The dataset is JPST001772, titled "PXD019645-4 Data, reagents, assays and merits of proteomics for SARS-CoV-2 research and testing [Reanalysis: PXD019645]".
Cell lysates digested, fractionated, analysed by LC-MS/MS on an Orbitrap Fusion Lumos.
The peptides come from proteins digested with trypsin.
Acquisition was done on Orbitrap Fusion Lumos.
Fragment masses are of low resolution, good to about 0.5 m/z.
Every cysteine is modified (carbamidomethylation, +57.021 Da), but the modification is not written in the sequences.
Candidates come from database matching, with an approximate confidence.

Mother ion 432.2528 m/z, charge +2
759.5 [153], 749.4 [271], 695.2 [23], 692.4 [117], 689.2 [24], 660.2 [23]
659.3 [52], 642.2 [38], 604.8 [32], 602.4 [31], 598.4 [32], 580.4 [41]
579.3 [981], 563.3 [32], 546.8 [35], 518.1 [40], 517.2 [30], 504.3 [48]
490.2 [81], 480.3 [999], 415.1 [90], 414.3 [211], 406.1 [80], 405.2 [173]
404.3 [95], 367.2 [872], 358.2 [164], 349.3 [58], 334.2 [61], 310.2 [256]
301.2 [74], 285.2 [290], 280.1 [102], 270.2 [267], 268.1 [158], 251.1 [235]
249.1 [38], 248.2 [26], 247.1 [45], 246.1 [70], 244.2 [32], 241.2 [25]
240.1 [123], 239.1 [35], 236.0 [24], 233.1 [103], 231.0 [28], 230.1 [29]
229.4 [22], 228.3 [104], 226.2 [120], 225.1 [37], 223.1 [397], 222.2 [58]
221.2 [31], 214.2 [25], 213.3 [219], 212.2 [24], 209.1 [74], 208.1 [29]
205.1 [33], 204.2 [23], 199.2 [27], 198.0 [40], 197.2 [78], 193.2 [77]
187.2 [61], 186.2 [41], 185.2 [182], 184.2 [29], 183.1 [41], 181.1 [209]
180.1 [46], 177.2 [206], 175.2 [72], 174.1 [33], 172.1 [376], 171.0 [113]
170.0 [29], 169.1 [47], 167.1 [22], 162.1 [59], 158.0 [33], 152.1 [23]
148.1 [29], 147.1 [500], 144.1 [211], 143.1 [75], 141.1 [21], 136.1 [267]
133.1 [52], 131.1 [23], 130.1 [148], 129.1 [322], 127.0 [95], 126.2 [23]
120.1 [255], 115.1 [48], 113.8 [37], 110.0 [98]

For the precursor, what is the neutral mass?
That works out to 862.491 Da: (m/z − 1.00728) × 2.

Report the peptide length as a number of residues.
It contains 8 residues.

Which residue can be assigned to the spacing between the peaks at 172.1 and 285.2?
The gap equals 113.1 and corresponds to leucine or isoleucine (L/I), which has a residue mass of 113.1.

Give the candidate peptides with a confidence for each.
NGLVLGYK - 99%

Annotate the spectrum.
147.1: y1 +K; 310.2: y2 +Y; 367.2: y3 +G; 480.3: y4 +L; 579.3: y5 +V; 692.4: y6 +L; 749.4: y7 +G; 172.1: b2 +NG; 285.2: b3 +L; 129.1: y1-H2O; 268.1: b3-NH3; 144.1: a2; 136.1: immonium Y; 580.4: y5 isotope

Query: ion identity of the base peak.
The peak at m/z 480.3 is y4: the last 4 residues (LGYK), charge 1+.

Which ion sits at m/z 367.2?
The identity of the m/z 367.2 peak is y3: the last 3 residues (GYK), charge 1+.